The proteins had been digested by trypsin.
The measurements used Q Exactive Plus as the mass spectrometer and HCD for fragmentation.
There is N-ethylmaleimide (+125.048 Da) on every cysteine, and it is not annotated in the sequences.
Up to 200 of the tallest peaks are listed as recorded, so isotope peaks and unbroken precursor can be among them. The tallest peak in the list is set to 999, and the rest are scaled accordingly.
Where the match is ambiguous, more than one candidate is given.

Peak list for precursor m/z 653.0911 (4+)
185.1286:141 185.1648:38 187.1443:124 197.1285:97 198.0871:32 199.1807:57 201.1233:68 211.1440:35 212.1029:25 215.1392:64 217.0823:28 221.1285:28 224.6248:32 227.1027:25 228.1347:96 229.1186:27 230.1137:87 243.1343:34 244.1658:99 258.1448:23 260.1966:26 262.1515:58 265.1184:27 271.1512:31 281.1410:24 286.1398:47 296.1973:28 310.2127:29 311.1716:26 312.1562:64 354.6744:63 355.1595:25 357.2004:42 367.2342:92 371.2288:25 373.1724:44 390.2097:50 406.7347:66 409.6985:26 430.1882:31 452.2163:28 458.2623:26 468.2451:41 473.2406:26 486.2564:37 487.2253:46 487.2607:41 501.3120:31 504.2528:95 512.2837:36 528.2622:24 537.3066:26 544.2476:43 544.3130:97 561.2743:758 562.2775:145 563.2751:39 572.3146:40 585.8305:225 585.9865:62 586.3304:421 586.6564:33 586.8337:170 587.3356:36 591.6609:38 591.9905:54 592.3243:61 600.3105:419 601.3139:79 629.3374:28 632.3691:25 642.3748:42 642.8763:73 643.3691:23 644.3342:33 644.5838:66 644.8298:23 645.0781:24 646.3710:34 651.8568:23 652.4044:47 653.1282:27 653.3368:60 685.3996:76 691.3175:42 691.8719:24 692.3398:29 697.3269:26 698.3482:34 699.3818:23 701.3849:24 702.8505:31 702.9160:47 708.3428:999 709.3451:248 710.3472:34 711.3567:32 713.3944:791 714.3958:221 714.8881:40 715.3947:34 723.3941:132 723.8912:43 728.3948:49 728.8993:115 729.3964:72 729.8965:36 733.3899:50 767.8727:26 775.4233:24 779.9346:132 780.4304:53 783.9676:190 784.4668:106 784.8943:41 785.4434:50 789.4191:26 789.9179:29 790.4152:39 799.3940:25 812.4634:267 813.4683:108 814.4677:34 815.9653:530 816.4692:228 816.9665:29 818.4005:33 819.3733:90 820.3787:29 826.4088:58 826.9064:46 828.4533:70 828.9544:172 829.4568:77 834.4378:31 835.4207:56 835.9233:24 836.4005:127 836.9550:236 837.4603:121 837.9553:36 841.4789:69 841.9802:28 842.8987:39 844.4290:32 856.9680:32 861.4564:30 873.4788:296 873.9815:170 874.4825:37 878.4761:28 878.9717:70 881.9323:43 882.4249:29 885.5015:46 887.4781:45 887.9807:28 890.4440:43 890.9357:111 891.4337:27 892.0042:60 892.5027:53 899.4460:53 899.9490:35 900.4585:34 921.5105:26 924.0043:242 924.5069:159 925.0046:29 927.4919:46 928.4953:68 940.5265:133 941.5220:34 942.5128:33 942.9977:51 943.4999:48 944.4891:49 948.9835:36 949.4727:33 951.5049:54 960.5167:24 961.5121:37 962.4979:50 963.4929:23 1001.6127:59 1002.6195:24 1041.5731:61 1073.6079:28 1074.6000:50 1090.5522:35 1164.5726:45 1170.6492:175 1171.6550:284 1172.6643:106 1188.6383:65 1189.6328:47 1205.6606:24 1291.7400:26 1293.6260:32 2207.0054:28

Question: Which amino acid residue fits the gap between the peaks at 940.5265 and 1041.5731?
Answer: Here the gap is 101.0466, a match for threonine (T) with its residue mass of 101.0477.

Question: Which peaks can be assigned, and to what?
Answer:
262.1515	y(2)
390.2097	y(3)
504.2528	y(4)
561.2743	y(5)
281.1410	y(5)^2+
708.3428	y(6)
354.6744	y(6)^2+
836.4005	y(7)
1164.5726	y(10)
1293.6260	y(11)
784.8943	y(13)^2+
835.4207	y(14)^2+
899.4460	y(15)^2+
948.9835	y(16)^2+
271.1512	b(2)
487.2253	b(4)
600.3105	b(5)
713.3944	b(6)
357.2004	b(6)^2+
812.4634	b(7)
406.7347	b(7)^2+
940.5265	b(8)
1041.5731	b(9)
1188.6383	b(10)
723.3941	b(12)^2+
779.9346	b(13)^2+
836.9550	b(14)^2+
887.4781	b(15)^2+
591.9905	b(15)^3+
951.5049	b(16)^2+
544.2476	y(5)-17
691.3175	y(6)-17
819.3733	y(7)-17
409.6985	y(7)-18^2+
702.8505	y(12)-17^2+
826.4088	y(14)-18^2+
890.4440	y(15)-18^2+
890.9357	y(15)-17^2+
512.2837	b(9)-18^2+
878.4761	b(15)-18^2+
878.9717	b(15)-17^2+
942.9977	b(16)-17^2+
572.3146	a(5)
685.3996	a(6)
784.4668	a(7)
201.1233	internal SL
212.1029	internal QT-18
215.1392	internal EL-28
217.0823	internal ES
228.1347	internal VQ
230.1137	internal QT
243.1343	internal EL
258.1448	internal KE
371.2288	internal KEL
562.2775	y(5) 13C
592.3243	b(15)^3+ 13C
601.3139	b(5) 13C
709.3451	y(6) 13C
710.3472	y(6) 13C2
711.3567	y(6) 13C3
714.3958	b(6) 13C
715.3947	b(6) 13C2
723.8912	b(12)^2+ 13C
780.4304	b(13)^2+ 13C
813.4683	b(7) 13C
814.4677	b(7) 13C2
820.3787	y(7)-17 13C
826.9064	y(14)-18^2+ 13C
835.9233	y(14)^2+ 13C
837.4603	b(14)^2+ 13C
837.9553	b(14)^2+ 13C2
887.9807	b(15)^2+ 13C
891.4337	y(15)-17^2+ 13C
899.9490	y(15)^2+ 13C
900.4585	y(15)^2+ 13C2
941.5220	b(8) 13C
943.4999	b(16)-17^2+ 13C
1189.6328	b(10) 13C

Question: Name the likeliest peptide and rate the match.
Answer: NRESLIVQTFKELNTQFGNQSR [0.99]

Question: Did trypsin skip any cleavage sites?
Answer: The peptide has 2, after R2 and K11.

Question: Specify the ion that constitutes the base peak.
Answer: Assignment for m/z 708.3428: y(6), i.e. the last 6 residues (FGNQSR), charge 1+.

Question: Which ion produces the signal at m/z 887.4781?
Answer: The peak at m/z 887.4781 is assigned to b(15)^2+, which represents the first 15 residues (NRESLIVQTFKELNT), charge 2+.